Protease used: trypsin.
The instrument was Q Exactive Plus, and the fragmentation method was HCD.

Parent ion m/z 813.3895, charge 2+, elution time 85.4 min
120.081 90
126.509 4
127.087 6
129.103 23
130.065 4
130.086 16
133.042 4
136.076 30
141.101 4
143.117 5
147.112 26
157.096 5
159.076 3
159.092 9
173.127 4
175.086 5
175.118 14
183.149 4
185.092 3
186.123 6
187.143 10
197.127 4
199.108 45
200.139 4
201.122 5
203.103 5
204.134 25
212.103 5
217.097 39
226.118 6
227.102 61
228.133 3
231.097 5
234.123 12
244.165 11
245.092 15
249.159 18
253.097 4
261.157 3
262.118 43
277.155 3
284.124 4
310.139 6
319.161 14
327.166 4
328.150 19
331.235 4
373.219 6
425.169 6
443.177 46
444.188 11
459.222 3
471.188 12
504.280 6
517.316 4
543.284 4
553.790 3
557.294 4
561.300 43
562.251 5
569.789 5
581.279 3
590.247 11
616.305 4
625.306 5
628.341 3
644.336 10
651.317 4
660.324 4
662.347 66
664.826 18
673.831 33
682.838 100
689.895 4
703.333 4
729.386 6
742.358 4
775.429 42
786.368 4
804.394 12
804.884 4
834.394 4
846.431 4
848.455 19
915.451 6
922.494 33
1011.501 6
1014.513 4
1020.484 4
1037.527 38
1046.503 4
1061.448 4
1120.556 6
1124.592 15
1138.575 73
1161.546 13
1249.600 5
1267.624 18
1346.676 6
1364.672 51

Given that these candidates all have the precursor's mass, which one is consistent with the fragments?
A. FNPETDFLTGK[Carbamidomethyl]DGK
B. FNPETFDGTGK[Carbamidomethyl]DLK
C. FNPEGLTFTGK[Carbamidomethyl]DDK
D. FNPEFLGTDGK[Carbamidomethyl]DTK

A
Matched b and y fragment ions: 15 for A, 9 for B, 9 for C and 7 for D.

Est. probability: 0.90
Interpreted peaks: 120.081 (imm F); 129.103 (y1-H2O); 130.086 (y1-NH3); 147.112 (y1); 159.076 (internal-TG); 186.123 (y2-H2O); 199.108 (internal-PE-CO); 203.103 (internal-ET-CO); 204.134 (y2); 212.103 (internal-NP); 227.102 (internal-PE); 231.097 (internal-ET); 234.123 (a2); 245.092 (b2-NH3); 262.118 (b2); 310.139 (internal-PET-H2O); 319.161 (y3); 328.150 (internal-PET); 443.177 (internal-PETD); 459.222 (internal-TGK[Carbamidomethyl]D); 471.188 (b4-NH3); 504.280 (y4); 543.284 (y5-H2O); 561.300 (y5); 569.789 (y10++); 590.247 (internal-PETDF); 625.306 (y11-H2O++); 644.336 (y6-H2O); 662.347 (y6); 673.831 (y12-H2O++); 682.838 (y12++); 703.333 (internal-PETDFL); 775.429 (y7); 804.394 (precursor-H2O++); 804.884 (precursor-NH3++); 922.494 (y8); 1037.527 (y9); 1120.556 (y10-H2O); 1138.575 (y10); 1249.600 (y11-H2O); 1267.624 (y11); 1364.672 (y12)